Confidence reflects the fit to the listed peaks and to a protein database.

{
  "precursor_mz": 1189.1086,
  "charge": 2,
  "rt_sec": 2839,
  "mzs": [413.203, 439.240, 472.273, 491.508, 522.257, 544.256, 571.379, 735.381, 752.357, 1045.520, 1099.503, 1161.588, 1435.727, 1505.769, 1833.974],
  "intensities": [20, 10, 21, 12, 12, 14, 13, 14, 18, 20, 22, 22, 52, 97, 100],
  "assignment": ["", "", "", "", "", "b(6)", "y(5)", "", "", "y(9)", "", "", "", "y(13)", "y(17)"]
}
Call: NVAAGMTGGLAYLLDEDDTLLPK [60%]
Precursor neutral mass: 2376.203 Da

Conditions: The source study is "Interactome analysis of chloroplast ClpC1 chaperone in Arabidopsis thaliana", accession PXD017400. The sample comes from Arabidopsis thaliana. The enzyme used for digestion was trypsin. Measurements were performed with Q Exactive as the instrument.